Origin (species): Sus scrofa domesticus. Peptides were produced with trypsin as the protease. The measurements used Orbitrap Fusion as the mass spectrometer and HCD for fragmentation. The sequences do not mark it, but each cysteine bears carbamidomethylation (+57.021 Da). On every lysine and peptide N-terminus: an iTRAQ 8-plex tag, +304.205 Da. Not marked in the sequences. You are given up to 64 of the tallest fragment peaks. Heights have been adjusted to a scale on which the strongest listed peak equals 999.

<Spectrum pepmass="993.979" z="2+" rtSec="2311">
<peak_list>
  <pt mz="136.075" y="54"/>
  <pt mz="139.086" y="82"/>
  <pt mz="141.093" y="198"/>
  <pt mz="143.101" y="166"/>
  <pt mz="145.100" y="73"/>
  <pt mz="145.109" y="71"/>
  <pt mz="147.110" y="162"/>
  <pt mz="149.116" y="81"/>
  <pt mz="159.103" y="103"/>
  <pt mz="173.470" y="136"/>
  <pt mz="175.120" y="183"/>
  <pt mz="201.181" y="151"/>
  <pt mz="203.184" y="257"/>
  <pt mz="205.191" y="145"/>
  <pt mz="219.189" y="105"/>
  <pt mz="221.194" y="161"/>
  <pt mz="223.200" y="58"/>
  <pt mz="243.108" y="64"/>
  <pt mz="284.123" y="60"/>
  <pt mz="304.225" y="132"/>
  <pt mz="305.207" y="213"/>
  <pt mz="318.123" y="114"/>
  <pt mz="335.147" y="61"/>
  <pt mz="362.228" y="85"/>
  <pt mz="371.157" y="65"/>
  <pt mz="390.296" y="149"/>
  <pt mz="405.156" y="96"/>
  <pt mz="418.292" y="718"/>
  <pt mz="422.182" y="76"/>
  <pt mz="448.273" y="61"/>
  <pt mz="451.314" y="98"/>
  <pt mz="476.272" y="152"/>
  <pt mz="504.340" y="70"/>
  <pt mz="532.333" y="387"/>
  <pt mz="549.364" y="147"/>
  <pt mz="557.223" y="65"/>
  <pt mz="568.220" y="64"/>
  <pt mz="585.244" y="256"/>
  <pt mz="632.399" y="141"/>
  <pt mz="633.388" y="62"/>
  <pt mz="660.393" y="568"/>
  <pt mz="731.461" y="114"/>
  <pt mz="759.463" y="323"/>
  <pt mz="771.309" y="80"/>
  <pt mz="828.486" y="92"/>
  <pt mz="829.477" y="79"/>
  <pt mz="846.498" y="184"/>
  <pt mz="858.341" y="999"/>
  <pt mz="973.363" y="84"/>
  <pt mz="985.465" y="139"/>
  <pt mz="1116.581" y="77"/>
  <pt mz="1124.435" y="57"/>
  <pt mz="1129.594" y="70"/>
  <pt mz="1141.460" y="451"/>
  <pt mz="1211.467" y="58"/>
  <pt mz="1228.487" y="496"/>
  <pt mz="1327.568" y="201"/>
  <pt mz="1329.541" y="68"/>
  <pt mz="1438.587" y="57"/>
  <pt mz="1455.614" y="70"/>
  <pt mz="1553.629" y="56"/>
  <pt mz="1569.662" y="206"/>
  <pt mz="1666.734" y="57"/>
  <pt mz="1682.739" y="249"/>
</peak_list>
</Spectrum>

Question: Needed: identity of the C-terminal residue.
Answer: R, that is, arginine.

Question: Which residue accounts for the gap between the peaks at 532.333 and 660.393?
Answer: The peaks are 128.060 apart, matching glutamine (Q) with residue mass 128.059.

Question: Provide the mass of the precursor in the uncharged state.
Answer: The neutral mass is 1985.943 Da, from (m/z − 1.00728) × 2.

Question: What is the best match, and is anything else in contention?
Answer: LNQVSPADSGEYSCR, confident, 99%

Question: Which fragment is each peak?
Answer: Imm-Y = 136.075, y1+ = 175.120, int(NQ) = 243.108, int(PAD) = 284.123, y2-NH3+ = 318.123, y2+ = 335.147, int(SPAD) = 371.157, a1+ = 390.296, y3-NH3+ = 405.156, b1+ = 418.292, y3+ = 422.182, a2+ = 504.340, b2+ = 532.333, int(PADSGE) = 557.223, y4-NH3+ = 568.220, y4+ = 585.244, a3+ = 632.399, b3+ = 660.393, b4+ = 759.463, y6+ = 771.309, b5-H2O+ = 828.486, b5-NH3+ = 829.477, b5+ = 846.498, y7+ = 858.341, y8+ = 973.363, precursor-NH3++ = 985.465, y10-NH3+ = 1124.435, b8+ = 1129.594, y10+ = 1141.460, y11-NH3+ = 1211.467, y11+ = 1228.487, y12+ = 1327.568, y13-NH3+ = 1438.587, y13+ = 1455.614, y14+ = 1569.662

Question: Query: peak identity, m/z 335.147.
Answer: The peak at m/z 335.147 comes from y2+, that is, the last 2 residues (CR), charge 1+.

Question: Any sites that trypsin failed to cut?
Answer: Missed sites: 0.

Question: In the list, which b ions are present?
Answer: b1, b2, b3, b4, b5 and b8.

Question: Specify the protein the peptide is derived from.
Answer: Basement membrane-specific heparan sulfate proteoglycan core protein (A0A481BCW8), residues 2893 to 2907 (not unique: other genes encoding it, 12).